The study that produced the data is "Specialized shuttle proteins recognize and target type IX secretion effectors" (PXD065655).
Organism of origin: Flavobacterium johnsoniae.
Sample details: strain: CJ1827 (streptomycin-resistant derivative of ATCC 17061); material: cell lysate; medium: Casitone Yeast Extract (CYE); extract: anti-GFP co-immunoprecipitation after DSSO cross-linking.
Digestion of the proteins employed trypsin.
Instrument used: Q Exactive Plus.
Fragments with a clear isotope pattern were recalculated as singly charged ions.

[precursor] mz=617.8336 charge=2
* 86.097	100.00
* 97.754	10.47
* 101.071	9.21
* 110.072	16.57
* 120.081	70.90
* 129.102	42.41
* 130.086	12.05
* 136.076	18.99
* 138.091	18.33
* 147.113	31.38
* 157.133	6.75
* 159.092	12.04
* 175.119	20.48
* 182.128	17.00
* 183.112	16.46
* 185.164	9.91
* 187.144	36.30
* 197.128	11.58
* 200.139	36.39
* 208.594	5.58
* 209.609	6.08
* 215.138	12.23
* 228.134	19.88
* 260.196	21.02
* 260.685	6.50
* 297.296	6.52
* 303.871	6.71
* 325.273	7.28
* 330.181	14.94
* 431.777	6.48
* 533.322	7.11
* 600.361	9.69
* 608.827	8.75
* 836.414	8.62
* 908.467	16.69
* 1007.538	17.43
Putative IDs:
  QVVFNNC[+57.0215]IIK: 0.90
Modified residues: carbamidomethylation on C7; Matched intensity: 57%; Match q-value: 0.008; Residues the ladder does not order: Q1-V2, F4-I8
Peak identities:
* 86.097	100.00 <imm(L/I)>
* 97.754	10.47 <unassigned>
* 101.071	9.21 <a1>
* 110.072	16.57 <unassigned>
* 120.081	70.90 <imm(F)>
* 129.102	42.41 <y1-H2O>
* 130.086	12.05 <y1-NH3>
* 136.076	18.99 <unassigned>
* 138.091	18.33 <unassigned>
* 147.113	31.38 <y1>
* 157.133	6.75 <unassigned>
* 159.092	12.04 <unassigned>
* 175.119	20.48 <unassigned>
* 182.128	17.00 <unassigned>
* 183.112	16.46 <unassigned>
* 185.164	9.91 <unassigned>
* 187.144	36.30 <unassigned>
* 197.128	11.58 <unassigned>
* 200.139	36.39 <a2>
* 208.594	5.58 <unassigned>
* 209.609	6.08 <unassigned>
* 215.138	12.23 <unassigned>
* 228.134	19.88 <b2>
* 260.196	21.02 <y2>
* 260.685	6.50 <unassigned>
* 297.296	6.52 <unassigned>
* 303.871	6.71 <unassigned>
* 325.273	7.28 <unassigned>
* 330.181	14.94 <unassigned>
* 431.777	6.48 <unassigned>
* 533.322	7.11 <unassigned>
* 600.361	9.69 <unassigned>
* 608.827	8.75 <precursor-H2O²⁺>
* 836.414	8.62 <unassigned>
* 908.467	16.69 <y7>
* 1007.538	17.43 <y8>